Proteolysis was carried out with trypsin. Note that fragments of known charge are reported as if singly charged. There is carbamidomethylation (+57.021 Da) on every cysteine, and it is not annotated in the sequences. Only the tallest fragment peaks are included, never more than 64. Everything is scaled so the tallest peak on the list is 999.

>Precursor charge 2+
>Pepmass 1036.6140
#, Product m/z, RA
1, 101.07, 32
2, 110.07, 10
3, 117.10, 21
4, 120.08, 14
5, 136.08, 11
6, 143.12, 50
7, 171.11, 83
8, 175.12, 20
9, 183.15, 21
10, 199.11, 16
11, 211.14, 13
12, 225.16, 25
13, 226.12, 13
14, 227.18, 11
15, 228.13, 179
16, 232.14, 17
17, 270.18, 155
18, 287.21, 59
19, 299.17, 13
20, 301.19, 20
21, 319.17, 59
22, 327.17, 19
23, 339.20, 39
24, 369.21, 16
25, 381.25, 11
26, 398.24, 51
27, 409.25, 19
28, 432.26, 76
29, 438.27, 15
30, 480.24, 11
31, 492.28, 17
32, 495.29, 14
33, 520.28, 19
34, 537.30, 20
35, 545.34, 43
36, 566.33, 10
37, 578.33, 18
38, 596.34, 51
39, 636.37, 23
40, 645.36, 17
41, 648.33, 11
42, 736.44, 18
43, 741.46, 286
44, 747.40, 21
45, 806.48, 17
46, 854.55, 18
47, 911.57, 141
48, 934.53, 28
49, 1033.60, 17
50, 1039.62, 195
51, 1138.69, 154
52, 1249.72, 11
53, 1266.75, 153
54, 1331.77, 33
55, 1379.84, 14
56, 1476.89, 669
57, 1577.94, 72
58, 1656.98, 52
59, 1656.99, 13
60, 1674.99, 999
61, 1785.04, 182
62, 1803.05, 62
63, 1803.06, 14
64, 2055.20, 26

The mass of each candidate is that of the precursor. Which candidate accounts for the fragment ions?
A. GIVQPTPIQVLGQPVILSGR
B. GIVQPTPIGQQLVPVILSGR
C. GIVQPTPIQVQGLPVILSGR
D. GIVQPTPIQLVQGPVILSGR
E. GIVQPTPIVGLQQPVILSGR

C fits best.

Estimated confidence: very high
Labelled peaks:
* 101.07 = imm(Q)
* 143.12 = a2
* 171.11 = b2
* 175.12 = y1
* 183.15 = internal-PI-28
* 199.11 = internal-PT
* 211.14 = internal-PI
* 226.12 = internal-QP
* 227.18 = internal-IL
* 228.13 = internal-VQ
* 232.14 = y2
* 270.18 = b3
* 299.17 = internal-QGL
* 319.17 = y3
* 327.17 = internal-QPT
* 339.20 = internal-PIQ
* 398.24 = b4
* 409.25 = internal-PTPI
* 432.26 = y4
* 438.27 = internal-IVQP
* 495.29 = b5
* 537.30 = internal-PTPIQ
* 545.34 = y5
* 566.33 = internal-PIQVQ
* 578.33 = b6-18
* 596.34 = b6
* 636.37 = internal-PTPIQV
* 741.46 = y7
* 806.48 = b8
* 854.55 = y8
* 911.57 = y9
* 934.53 = b9
* 1033.60 = b10
* 1039.62 = y10
* 1138.69 = y11
* 1249.72 = y12-17
* 1266.75 = y12
* 1331.77 = b13
* 1379.84 = y13
* 1476.89 = y14
* 1577.94 = y15
* 1656.98 = y16-18
* 1674.99 = y16
* 1785.04 = y17-18
* 1803.05 = y17